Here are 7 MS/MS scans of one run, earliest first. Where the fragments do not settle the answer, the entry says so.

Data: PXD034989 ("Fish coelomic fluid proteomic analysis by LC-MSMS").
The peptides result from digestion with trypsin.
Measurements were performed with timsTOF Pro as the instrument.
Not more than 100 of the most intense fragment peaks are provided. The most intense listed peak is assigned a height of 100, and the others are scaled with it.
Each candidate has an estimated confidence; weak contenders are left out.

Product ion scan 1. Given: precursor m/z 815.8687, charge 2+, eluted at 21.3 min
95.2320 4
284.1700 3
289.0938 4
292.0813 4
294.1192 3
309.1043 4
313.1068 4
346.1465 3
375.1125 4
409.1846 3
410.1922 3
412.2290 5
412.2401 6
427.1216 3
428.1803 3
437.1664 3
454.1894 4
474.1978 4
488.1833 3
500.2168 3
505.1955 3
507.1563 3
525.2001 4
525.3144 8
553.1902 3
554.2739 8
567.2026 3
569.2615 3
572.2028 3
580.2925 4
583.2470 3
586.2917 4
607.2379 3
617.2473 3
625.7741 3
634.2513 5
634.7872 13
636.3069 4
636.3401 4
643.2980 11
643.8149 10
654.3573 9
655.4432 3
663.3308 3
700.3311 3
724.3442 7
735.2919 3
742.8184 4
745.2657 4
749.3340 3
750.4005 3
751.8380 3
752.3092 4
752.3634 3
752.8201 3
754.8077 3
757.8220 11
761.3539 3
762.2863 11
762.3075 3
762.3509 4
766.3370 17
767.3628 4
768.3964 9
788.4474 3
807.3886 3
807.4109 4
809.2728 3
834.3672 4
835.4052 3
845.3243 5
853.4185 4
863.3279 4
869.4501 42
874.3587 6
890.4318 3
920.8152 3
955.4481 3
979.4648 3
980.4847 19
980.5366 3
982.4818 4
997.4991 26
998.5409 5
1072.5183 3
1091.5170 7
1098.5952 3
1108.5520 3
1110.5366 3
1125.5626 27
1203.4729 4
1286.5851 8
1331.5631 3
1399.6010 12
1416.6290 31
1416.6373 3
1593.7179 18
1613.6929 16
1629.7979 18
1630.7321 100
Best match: VDMC[Carbamidomethyl]QQTNELQHK
Chance of being right: 99%
Calculated monoisotopic mass: 1629.7239 Da
Peak labels: [(284.1700, "y2"), (346.1465, "b3"), (412.2290, "y3"), (525.3144, "y4"), (554.2739, "y9-H2O 2+"), (634.7872, "y10-NH3 2+"), (636.3401, "y5-H2O"), (643.2980, "y10 2+"), (654.3573, "y5"), (742.8184, "b12 2+"), (745.2657, "b6-NH3"), (750.4005, "y6-H2O"), (757.8220, "y12-NH3 2+"), (762.2863, "b6"), (766.3370, "y12 2+"), (768.3964, "y6"), (845.3243, "b7-H2O"), (863.3279, "b7"), (869.4501, "y7"), (980.4847, "y8-NH3"), (997.4991, "y8"), (1108.5520, "y9-NH3"), (1125.5626, "y9"), (1399.6010, "y11-NH3"), (1416.6373, "y11"), (1630.7321, "p")]

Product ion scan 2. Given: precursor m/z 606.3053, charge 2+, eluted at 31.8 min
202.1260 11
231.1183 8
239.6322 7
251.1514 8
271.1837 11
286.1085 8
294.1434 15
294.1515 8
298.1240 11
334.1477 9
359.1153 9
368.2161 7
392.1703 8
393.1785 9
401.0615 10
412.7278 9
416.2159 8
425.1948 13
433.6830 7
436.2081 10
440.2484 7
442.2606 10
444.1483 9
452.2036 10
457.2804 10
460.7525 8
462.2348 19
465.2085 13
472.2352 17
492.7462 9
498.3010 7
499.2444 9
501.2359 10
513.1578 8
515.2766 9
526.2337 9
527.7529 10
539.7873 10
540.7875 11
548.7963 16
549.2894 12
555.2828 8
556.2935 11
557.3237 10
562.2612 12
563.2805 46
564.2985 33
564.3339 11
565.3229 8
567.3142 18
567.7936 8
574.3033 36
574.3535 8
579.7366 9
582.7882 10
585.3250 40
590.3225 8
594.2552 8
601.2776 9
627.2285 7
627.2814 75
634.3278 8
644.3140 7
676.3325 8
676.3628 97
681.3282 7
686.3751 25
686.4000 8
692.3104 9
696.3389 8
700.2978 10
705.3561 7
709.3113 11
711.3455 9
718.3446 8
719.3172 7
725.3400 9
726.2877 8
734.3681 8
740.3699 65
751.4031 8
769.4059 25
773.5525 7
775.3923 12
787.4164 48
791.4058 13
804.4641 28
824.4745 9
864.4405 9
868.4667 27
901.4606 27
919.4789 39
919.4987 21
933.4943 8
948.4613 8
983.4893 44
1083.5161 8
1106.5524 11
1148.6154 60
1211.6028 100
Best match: DLDKLTTMM[Oxidation]K
Chance of being right: 80%
Other possibilities: DLDKLTTM[Oxidation]MK (confidence 20%)
Peak labels (top candidate): [(294.1515, "y2"), (425.1948, "y3"), (472.2352, "b4"), (526.2337, "y4"), (539.7873, "y9-H2O 2+"), (548.7963, "y9 2+"), (567.3142, "b5-H2O"), (574.3033, "p-CH4SO 2+"), (585.3250, "b5"), (627.2814, "y5"), (686.3751, "b6"), (740.3699, "y6"), (769.4059, "b7-H2O"), (787.4164, "b7"), (804.4641, "y7-CH4SO"), (868.4667, "y7"), (919.4987, "y8-CH4SO"), (983.4893, "y8"), (1211.6028, "p")]

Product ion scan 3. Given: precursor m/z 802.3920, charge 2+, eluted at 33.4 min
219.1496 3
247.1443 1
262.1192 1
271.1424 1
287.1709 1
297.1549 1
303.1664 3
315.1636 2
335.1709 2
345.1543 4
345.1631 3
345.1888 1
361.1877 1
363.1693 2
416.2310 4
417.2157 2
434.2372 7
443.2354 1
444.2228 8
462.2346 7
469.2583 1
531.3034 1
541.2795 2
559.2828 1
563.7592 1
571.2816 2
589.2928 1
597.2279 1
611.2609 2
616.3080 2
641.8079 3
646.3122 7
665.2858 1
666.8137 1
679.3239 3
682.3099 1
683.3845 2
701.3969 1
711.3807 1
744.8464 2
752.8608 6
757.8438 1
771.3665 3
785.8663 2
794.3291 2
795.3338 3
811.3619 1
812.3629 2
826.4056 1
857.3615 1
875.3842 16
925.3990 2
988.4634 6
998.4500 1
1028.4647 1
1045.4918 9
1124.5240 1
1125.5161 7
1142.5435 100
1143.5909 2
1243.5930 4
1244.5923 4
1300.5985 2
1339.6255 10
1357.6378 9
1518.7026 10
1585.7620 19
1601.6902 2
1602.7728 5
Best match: VFGGTPGIDNGQENAK
Chance of being right: 99%
Calculated monoisotopic mass: 1602.7638 Da
Peak labels: [(219.1496, "a2"), (247.1443, "b2"), (262.1192, "internal FGG"), (315.1636, "y3-NH3"), (361.1877, "b4"), (363.1693, "internal FGGT"), (434.2372, "a5"), (444.2228, "b5-H2O"), (462.2346, "b5"), (541.2795, "b6-H2O"), (559.2828, "b6"), (571.2816, "y5-H2O"), (589.2928, "y5"), (616.3080, "b7"), (641.8079, "y13-H2O 2+"), (646.3122, "y6"), (679.3239, "y14 2+"), (711.3807, "b8-H2O"), (752.8608, "y15 2+"), (826.4056, "b9-H2O"), (875.3842, "y8"), (988.4634, "y9"), (998.4500, "b11-NH3"), (1028.4647, "y10-NH3"), (1045.4918, "y10"), (1124.5240, "y11-H2O"), (1142.5435, "y11"), (1243.5930, "y12"), (1244.5923, "y12 M+1"), (1300.5985, "y13"), (1339.6255, "y14-H2O"), (1357.6378, "y14")]

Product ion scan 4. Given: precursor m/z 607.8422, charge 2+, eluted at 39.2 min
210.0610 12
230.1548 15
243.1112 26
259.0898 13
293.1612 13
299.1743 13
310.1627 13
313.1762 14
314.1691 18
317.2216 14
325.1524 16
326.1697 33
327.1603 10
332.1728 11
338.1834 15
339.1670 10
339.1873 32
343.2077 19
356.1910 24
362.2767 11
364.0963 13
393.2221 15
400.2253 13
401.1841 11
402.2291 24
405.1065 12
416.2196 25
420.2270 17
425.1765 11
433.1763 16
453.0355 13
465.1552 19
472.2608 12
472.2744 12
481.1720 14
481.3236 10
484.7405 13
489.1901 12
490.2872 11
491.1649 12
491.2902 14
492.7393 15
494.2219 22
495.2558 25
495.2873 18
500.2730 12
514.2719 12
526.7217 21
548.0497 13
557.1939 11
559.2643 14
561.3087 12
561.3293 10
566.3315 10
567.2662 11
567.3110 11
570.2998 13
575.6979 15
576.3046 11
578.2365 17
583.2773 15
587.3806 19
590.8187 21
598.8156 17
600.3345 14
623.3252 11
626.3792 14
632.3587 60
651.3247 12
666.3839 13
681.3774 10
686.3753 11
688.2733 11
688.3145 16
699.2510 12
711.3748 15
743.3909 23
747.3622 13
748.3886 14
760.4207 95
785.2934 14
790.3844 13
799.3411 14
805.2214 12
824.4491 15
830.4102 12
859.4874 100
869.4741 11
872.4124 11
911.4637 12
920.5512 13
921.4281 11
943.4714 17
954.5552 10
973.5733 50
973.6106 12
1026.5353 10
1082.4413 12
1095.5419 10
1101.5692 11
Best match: NQLVQAAELTK
Chance of being right: 99%
Calculated monoisotopic mass: 1213.6667 Da
Peak labels: [(243.1112, "b2"), (314.1691, "internal AEL"), (338.1834, "b3-H2O"), (339.1670, "b3-NH3"), (356.1910, "b3"), (472.2744, "y4-H2O"), (490.2872, "y4"), (561.3293, "y5"), (632.3587, "y6"), (743.3909, "y7-NH3"), (760.4207, "y7"), (859.4874, "y8"), (954.5552, "y9-H2O")]

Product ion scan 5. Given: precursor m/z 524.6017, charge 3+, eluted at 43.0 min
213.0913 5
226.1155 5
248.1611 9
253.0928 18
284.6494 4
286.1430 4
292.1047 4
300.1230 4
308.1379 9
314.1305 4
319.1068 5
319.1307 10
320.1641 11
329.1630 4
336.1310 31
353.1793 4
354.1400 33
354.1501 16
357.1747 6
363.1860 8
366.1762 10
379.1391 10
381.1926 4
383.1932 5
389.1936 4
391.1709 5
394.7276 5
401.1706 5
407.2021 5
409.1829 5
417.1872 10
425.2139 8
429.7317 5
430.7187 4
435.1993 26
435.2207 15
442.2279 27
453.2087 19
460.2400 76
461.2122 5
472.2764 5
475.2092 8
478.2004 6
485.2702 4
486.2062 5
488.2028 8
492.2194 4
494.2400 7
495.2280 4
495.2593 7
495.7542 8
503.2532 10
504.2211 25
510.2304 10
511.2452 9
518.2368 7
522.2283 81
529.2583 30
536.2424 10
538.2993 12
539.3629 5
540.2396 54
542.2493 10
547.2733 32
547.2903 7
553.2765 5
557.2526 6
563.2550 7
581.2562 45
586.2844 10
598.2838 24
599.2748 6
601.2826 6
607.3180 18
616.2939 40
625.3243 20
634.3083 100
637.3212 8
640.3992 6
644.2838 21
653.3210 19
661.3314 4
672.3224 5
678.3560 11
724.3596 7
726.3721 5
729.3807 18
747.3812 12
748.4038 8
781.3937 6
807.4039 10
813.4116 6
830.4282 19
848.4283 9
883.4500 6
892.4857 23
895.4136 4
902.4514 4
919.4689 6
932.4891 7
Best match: DHTVSLATLSSPDTK
Chance of being right: 99%
Calculated monoisotopic mass: 1570.7839 Da
Peak labels: [(248.1611, "y2"), (253.0928, "b2"), (336.1310, "b3-H2O"), (354.1400, "b3"), (363.1860, "y3"), (425.2139, "a4"), (435.1993, "b4-H2O"), (442.2279, "y4-H2O"), (453.2087, "b4"), (460.2400, "y4"), (522.2283, "b5-H2O"), (529.2583, "y5-H2O"), (540.2396, "b5"), (547.2733, "y5"), (616.2939, "y6-H2O"), (625.3243, "a6"), (634.3083, "y6"), (653.3210, "b6"), (724.3596, "b7"), (729.3807, "y7-H2O"), (747.3812, "y7"), (807.4039, "b8-H2O"), (830.4282, "y8-H2O"), (848.4283, "y8"), (902.4514, "y9-NH3"), (919.4689, "y9")]

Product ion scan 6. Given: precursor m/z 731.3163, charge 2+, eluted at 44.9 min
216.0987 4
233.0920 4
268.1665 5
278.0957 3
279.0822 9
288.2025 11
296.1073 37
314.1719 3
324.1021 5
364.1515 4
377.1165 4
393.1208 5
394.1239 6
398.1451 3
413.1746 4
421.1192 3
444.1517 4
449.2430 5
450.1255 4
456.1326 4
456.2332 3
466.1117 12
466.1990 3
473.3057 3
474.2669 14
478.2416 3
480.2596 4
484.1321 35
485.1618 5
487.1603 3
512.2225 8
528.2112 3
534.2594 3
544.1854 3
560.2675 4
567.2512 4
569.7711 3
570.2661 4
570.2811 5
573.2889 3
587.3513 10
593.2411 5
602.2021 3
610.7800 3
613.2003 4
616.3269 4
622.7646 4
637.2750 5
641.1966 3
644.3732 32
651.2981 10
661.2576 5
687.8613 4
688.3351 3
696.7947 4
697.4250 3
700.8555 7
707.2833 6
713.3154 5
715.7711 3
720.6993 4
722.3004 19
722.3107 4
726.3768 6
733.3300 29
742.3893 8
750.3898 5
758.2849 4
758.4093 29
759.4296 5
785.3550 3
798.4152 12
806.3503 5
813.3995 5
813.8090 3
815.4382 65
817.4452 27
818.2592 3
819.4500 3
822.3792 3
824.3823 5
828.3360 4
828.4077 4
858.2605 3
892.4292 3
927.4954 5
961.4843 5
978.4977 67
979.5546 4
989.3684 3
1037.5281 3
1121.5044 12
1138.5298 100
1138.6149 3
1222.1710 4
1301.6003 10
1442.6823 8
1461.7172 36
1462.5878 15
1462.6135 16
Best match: C[Carbamidomethyl]YC[Carbamidomethyl]YGNGIGELR
Chance of being right: 99%
Calculated monoisotopic mass: 1460.6177 Da
Peak labels: [(288.2025, "y2"), (296.1073, "a2"), (324.1021, "b2"), (456.1326, "a3"), (474.2669, "y4"), (484.1321, "b3"), (544.1854, "internal YC[Carbamidomethyl]YG"), (569.7711, "y10 2+"), (587.3513, "y5"), (644.3732, "y6"), (651.2981, "y11 2+"), (722.3107, "p-H2O 2+"), (758.4093, "y7"), (798.4152, "y8-NH3"), (815.4382, "y8"), (818.2592, "b6"), (858.2605, "b7-NH3"), (961.4843, "y9-NH3"), (978.4977, "y9"), (1121.5044, "y10-NH3"), (1138.5298, "y10"), (1301.6003, "y11")]

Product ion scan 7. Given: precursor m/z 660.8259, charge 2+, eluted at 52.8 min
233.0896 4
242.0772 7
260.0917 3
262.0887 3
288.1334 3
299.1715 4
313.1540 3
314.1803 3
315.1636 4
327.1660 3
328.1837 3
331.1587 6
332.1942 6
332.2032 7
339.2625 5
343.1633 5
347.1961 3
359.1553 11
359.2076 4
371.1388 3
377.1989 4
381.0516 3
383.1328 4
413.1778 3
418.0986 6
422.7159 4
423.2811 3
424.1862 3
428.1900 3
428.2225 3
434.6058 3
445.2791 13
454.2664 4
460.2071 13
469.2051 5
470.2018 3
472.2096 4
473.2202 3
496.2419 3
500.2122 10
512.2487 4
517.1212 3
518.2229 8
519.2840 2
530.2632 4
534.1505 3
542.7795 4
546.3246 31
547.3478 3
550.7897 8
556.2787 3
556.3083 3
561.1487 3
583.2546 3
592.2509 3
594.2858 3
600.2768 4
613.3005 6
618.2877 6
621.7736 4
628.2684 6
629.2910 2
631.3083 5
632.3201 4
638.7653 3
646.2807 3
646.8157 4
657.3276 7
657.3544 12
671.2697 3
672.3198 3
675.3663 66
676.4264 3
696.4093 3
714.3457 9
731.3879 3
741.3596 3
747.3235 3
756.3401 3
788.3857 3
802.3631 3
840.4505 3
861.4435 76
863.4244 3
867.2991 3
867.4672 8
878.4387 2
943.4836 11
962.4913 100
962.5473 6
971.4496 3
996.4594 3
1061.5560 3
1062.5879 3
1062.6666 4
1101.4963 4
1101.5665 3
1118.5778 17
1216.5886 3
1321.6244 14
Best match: DSGVTWETLQGK
Chance of being right: 99%
Calculated monoisotopic mass: 1319.6357 Da
Peak labels: [(242.0772, "b3-H2O"), (260.0917, "b3"), (288.1334, "internal TW"), (299.1715, "internal LQG"), (314.1803, "y3-H2O"), (315.1636, "y3-NH3"), (331.1587, "a4"), (332.1942, "y3"), (359.1553, "b4"), (422.7159, "y7-NH3 2+"), (445.2791, "y4"), (460.2071, "b5"), (518.2229, "internal TWET"), (530.2632, "internal WETL"), (546.3246, "y5"), (550.7897, "y10-H2O 2+"), (618.2877, "a6"), (628.2684, "b6-H2O"), (646.2807, "b6"), (657.3544, "y6-H2O"), (675.3663, "y6"), (861.4435, "y7"), (962.4913, "y8"), (971.4496, "b9-H2O"), (1061.5560, "y9"), (1101.5665, "y10-NH3"), (1118.5778, "y10")]